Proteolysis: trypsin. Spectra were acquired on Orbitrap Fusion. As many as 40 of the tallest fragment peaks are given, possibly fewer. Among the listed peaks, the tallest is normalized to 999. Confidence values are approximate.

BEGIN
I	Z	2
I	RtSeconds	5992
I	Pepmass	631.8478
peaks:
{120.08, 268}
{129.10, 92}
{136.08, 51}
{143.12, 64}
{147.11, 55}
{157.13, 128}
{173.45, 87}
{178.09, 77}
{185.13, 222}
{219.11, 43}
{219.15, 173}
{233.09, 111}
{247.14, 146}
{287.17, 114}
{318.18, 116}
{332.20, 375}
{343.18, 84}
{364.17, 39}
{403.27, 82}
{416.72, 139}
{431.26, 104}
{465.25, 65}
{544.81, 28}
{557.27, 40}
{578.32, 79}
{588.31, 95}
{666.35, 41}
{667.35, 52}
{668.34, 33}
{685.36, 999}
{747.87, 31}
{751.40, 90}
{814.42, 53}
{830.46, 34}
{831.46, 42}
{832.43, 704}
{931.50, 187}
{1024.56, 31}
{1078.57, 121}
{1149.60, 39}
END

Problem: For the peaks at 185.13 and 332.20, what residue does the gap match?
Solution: The interval measures 147.07 and matches phenylalanine (F), residue mass 147.07.

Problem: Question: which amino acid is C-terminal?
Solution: K, that is, lysine.

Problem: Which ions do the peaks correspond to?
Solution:
mz,ion
685.36,y7
832.43,y8
332.20,b3
120.08,imm. F
185.13,b2
931.50,y9
219.15,internal-FV-CO
247.14,internal-FV
416.72,y8++
157.13,a2
1078.57,y10
318.18,internal-AFV
431.26,b4
588.31,y6
129.10,y1-H2O
343.18,y7++
403.27,a4
465.25,internal-AFVF
147.11,y1
219.11,internal-AF
1149.60,y11
668.34,y7-NH3

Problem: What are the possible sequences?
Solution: IAFVFPGQGAQK
Chance of being right: 99%

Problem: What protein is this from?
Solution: Malonyl CoA-acyl carrier protein transacylase (fabD, C0CVZ3, [Clostridium] asparagiforme), residues 4 to 15.

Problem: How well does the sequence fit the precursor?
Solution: Against the calculated m/z of 631.8482, the error is -0.7 ppm.

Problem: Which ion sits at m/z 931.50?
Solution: The peak at m/z 931.50 is y9: the last 9 residues (VFPGQGAQK), charge 1+.

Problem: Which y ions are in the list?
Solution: y1, y6, y7, y8, y9, y10 and y11.